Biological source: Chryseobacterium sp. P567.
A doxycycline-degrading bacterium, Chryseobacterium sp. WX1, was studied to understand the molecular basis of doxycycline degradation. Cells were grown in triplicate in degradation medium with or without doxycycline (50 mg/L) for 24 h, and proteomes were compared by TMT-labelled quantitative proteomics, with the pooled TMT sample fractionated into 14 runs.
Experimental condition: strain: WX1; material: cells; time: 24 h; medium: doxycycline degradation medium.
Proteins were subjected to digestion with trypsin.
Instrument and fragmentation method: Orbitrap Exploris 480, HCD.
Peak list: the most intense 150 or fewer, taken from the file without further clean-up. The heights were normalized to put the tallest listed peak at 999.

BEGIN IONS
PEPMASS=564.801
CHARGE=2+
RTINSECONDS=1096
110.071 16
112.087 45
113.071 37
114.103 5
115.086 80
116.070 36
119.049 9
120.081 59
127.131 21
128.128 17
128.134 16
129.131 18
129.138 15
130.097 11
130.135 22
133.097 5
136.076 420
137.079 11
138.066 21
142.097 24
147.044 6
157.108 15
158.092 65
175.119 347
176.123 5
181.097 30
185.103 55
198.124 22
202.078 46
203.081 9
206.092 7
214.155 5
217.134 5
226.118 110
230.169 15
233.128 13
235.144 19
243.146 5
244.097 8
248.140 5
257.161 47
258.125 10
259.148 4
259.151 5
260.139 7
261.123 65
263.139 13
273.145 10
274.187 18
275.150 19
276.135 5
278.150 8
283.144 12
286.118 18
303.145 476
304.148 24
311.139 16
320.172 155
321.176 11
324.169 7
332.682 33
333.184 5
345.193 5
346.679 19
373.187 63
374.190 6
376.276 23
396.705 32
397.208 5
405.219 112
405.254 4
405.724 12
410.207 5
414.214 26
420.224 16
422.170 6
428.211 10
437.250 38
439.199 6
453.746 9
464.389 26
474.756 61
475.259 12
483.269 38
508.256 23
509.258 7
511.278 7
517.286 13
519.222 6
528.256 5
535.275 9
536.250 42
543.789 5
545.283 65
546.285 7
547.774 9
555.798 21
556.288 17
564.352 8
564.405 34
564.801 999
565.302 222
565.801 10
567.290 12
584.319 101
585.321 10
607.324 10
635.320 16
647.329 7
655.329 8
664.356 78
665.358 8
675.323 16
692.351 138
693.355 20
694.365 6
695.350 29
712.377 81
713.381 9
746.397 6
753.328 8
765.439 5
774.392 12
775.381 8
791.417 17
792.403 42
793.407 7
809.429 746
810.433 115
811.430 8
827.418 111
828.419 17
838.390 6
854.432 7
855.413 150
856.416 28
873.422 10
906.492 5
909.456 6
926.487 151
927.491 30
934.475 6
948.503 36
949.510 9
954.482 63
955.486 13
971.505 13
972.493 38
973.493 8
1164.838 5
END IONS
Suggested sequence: YRPQFYVR (almost certain, 99%)
Molecular formula: C54H77N15O12
Backbone bonds with an ion: 7 of 7
Order not fixed by the main ion series: none
Interpreted peaks:
p^2+ 564.801
y6 809.429
b2-NH3 303.145
imm Y 136.076
y1 175.119
p^2+ iso1 565.302
b2 320.172
a7 926.487
b6 855.413
b5 692.351
y6 iso1 810.433
y6^2+ 405.219
a6 827.418
internal-PQ 226.118
y4 584.319
y5 712.377
a5 664.356
y1-NH3 158.092
b4 545.283
internal-PQF 373.187
b7 954.482
y7-NH3^2+ 474.756
imm F 120.081
y2-NH3 257.161
imm R-NH3 112.087
y6-NH3 792.403
internal-PQFY 536.250
y3 437.250
y7^2+ 483.269
y7-NH3 948.503
y6-NH3^2+ 396.705
a7 iso1 927.491
y5-NH3 695.350
b6 iso1 856.416
b2-NH3 iso1 304.148
internal-PQ-CO 198.124
tag reporter 130.135
tag reporter 127.131
p-H2O^2+ 555.798
b5 iso1 693.355
internal-YV-CO 235.144
b5^2+ 346.679
tag reporter 129.131
y2 274.187
p-NH3^2+ 556.288
tag reporter 128.128
a6 iso1 828.419
internal-FY 311.139
tag reporter 128.134
internal-PQFYV 635.320
y3-NH3 420.224
b5-NH3 675.323
tag reporter 129.138
y1-H2O 157.108
internal-YV 263.139
b7 iso1 955.486
a4 517.286
y6^2+ iso1 405.724
y7-NH3^2+ iso1 475.259
y4-NH3 567.290
internal-FY-CO 283.144
imm Y iso1 137.079
b2 iso1 321.176
p^2+ iso2 565.801
b4^2+ 273.145
y4 iso1 585.321
b6^2+ 428.211
y5 iso1 713.381
y7-NH3 iso1 949.510
y6 iso2 811.430
a5 iso1 665.358
y6-NH3 iso1 793.407
b4 iso1 546.285
b6-NH3 838.390
internal-PQF iso1 374.190
internal-QFY 439.199
y1 iso1 176.123
internal-QF-CO 248.140
b4-NH3 528.256
y6-NH3^2+ iso1 397.208
internal-FYV 410.207
internal-QF 276.135